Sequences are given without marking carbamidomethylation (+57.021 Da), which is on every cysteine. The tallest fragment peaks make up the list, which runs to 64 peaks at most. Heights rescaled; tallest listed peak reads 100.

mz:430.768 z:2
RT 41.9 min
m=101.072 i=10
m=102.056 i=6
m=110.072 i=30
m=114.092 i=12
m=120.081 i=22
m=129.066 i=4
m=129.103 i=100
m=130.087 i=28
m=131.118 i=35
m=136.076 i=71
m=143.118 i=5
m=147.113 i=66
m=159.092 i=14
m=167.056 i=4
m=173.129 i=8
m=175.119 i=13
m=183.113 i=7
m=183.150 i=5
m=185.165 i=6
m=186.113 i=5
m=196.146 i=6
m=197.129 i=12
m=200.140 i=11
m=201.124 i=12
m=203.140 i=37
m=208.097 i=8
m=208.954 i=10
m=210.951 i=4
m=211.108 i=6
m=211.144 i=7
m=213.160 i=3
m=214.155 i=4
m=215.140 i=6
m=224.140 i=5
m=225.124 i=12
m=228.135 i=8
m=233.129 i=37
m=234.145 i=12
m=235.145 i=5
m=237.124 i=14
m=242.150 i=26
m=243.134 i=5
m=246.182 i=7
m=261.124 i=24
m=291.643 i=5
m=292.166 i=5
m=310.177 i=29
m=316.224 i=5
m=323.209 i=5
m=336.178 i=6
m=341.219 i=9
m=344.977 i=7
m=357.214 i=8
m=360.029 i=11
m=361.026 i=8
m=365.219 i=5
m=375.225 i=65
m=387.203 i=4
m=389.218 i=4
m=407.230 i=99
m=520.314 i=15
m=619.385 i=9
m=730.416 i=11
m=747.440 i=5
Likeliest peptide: IQVLPYK, probability 99%
Modified residues: none | Chemical formula: C42H69N9O10 | Theoretical neutral mass: 859.5167 Da | Intensity explained: 49% | Backbone bonds with an ion: 6 of 6 | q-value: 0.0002 | Protein match: Xaa-Pro aminopeptidase 1 (XPNPEP1, F6VSD4) | Location: 306-312 | Observed mass: 859.521 Da | Order taken from the database: none
What each peak is:
m/z 101.07: Imm-Q
m/z 129.10: y1-H2O
m/z 130.09: y1-NH3
m/z 136.08: Imm-Y
m/z 147.11: y1
m/z 214.16: a2
m/z 224.14: b2-H2O
m/z 225.12: b2-NH3
m/z 242.15: b2
m/z 292.17: y2-H2O
m/z 310.18: y2
m/z 323.21: b3-H2O
m/z 341.22: b3
m/z 389.22: y3-H2O
m/z 407.23: y3
m/z 520.31: y4
m/z 619.39: y5
m/z 730.42: y6-NH3
m/z 747.44: y6

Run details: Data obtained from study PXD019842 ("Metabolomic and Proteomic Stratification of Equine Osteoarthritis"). Species sampled: Equus caballus. Synovial fluid treated with hyaluronidase and filtered; native or ProteoMiner-depleted; trypsin (plus Lys-C for depleted) digestion; nanoLC Q Exactive, 60, 90 or 120 min gradients. The sample: material: synovial fluid; extract: ProteoMiner depleted. Protease used: trypsin. Measurements were performed with Q Exactive as the instrument.